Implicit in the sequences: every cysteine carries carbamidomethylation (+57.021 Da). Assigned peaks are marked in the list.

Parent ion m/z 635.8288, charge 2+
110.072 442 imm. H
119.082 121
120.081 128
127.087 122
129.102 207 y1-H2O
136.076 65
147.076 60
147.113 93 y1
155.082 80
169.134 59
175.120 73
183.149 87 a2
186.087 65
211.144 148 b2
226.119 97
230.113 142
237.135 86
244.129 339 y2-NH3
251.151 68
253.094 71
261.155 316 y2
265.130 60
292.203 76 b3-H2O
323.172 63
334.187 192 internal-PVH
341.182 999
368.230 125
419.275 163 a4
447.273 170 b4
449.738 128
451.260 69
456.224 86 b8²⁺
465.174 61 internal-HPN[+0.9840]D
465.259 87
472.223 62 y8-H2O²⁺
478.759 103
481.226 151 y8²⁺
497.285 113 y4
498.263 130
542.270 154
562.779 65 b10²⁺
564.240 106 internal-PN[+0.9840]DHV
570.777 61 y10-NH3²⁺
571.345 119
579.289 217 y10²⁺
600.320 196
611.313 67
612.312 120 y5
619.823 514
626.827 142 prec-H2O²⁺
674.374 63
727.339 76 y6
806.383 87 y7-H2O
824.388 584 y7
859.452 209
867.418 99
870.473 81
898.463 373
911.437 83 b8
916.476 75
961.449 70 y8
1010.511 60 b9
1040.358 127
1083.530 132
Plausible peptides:
* IPVHPN[+0.9840]DHVNK: 0.99
Modifications: deamidation on N6; Calculated mass: 1269.6466 Da; Precursor mass error: -2.8 ppm; Matched intensity: 46%; Bonds covered: 10 of 10; From protein: Fumarate hydratase, mitochondrial (FH, P07954); Location: 173-183; Residues whose order the peaks leave open: none

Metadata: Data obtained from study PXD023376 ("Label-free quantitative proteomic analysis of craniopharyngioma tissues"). The sample was prepared from Homo sapiens. Conditions of this sample: material: tumor tissue; clinical group: papillary craniopharyngioma. Digestion enzyme: trypsin. Spectra were recorded on Q Exactive Plus using HCD fragmentation.